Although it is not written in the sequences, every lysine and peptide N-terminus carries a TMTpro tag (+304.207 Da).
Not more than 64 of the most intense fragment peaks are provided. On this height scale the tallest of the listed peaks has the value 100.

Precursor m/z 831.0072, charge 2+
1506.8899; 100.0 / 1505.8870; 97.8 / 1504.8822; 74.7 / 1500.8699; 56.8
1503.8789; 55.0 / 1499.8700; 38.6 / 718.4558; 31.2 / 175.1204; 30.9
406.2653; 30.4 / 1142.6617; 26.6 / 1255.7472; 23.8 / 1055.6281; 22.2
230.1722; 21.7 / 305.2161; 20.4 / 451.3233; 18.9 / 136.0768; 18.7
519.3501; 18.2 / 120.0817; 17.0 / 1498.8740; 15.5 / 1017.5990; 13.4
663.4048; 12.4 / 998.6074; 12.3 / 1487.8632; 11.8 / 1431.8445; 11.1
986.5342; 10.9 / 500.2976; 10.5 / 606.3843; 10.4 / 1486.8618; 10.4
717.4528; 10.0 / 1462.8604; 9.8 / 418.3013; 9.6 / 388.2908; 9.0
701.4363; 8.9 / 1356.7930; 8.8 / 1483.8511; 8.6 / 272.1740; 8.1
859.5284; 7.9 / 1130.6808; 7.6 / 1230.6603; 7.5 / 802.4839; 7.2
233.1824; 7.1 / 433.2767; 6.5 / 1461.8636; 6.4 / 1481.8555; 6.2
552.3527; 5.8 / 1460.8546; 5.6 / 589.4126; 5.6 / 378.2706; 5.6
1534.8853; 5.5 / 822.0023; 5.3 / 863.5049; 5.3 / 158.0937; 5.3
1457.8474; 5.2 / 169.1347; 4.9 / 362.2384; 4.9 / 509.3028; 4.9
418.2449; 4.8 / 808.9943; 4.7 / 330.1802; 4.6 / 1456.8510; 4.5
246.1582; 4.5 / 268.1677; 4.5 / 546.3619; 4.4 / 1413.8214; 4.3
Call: TLSGPVTGLLATAR [99%]
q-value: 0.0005
Protein match: Caskin-1 (Caskin1, Q6P9K8)
Protein's organism: Mus musculus
Measured neutral mass: 1660.000 Da
Fragment annotation:
1506.8899; 100.0 "?" / 1505.8870; 97.8 "?" / 1504.8822; 74.7 "?" / 1500.8699; 56.8 "?"
1503.8789; 55.0 "?" / 1499.8700; 38.6 "?" / 718.4558; 31.2 "?" / 175.1204; 30.9 "y(1)"
406.2653; 30.4 "b(1)" / 1142.6617; 26.6 "y(12)" / 1255.7472; 23.8 "y(13)" / 1055.6281; 22.2 "y(11)"
230.1722; 21.7 "?" / 305.2161; 20.4 "intact tag" / 451.3233; 18.9 "?" / 136.0768; 18.7 "?"
519.3501; 18.2 "b(2)" / 120.0817; 17.0 "?" / 1498.8740; 15.5 "?" / 1017.5990; 13.4 "b(8)"
663.4048; 12.4 "b(4)" / 998.6074; 12.3 "y(10)" / 1487.8632; 11.8 "?" / 1431.8445; 11.1 "?"
986.5342; 10.9 "?" / 500.2976; 10.5 "?" / 606.3843; 10.4 "b(3)" / 1486.8618; 10.4 "?"
717.4528; 10.0 "?" / 1462.8604; 9.8 "?" / 418.3013; 9.6 "?" / 388.2908; 9.0 "?"
701.4363; 8.9 "y(7)" / 1356.7930; 8.8 "?" / 1483.8511; 8.6 "?" / 272.1740; 8.1 "?"
859.5284; 7.9 "b(6)" / 1130.6808; 7.6 "b(9)" / 1230.6603; 7.5 "?" / 802.4839; 7.2 "y(8)"
233.1824; 7.1 "?" / 433.2767; 6.5 "?" / 1461.8636; 6.4 "?" / 1481.8555; 6.2 "?"
552.3527; 5.8 "?" / 1460.8546; 5.6 "?" / 589.4126; 5.6 "?" / 378.2706; 5.6 "a(1)"
1534.8853; 5.5 "?" / 822.0023; 5.3 "precursor-H2O(2+)" / 863.5049; 5.3 "?" / 158.0937; 5.3 "y(1)-NH3"
1457.8474; 5.2 "?" / 169.1347; 4.9 "?" / 362.2384; 4.9 "?" / 509.3028; 4.9 "?"
418.2449; 4.8 "y(4)" / 808.9943; 4.7 "?" / 330.1802; 4.6 "y(3)-NH3" / 1456.8510; 4.5 "?"
246.1582; 4.5 "y(2)" / 268.1677; 4.5 "?" / 546.3619; 4.4 "?" / 1413.8214; 4.3 "?"

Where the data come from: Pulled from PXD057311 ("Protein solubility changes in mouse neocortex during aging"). This sample is of Mus musculus origin. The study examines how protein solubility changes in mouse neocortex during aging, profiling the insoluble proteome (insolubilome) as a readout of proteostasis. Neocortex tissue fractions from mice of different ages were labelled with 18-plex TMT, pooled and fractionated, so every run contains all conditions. Conditions of this sample: run type: fraction series; material: neocortex; fraction: basic pH fraction 20. Protein cleavage by trypsin. MS2 spectra: HCD, acquired on Orbitrap Exploris 480.